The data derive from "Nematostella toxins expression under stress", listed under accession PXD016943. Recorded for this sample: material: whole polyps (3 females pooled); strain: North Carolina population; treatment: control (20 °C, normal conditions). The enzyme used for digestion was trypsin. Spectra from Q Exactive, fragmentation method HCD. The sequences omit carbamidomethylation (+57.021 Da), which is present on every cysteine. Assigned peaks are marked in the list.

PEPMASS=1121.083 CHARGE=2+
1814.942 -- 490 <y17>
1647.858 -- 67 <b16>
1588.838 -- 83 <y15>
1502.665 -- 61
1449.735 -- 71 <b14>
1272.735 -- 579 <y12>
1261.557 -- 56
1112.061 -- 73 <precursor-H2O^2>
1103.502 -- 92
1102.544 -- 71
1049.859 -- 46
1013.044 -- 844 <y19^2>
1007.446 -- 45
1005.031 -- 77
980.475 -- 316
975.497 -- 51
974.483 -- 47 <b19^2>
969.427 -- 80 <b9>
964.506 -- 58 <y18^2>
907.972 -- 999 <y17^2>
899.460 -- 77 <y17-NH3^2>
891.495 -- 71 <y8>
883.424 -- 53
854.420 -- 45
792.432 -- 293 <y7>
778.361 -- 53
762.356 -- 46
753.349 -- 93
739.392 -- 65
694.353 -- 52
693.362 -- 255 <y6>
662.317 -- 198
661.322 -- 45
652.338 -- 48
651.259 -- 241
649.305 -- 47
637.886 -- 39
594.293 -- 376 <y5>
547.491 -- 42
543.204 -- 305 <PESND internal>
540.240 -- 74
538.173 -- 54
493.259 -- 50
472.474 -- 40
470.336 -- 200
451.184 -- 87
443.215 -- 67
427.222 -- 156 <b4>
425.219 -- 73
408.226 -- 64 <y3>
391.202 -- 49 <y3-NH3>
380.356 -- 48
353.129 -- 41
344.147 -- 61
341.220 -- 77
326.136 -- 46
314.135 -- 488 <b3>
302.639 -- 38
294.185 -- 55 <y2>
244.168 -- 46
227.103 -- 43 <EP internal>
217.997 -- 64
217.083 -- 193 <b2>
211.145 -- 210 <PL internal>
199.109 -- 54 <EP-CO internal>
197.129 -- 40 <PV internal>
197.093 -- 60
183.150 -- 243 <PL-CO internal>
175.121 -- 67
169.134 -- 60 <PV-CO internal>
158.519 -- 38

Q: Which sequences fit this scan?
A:
1. SEPLPESNDGPVKVVVGENFK (99%)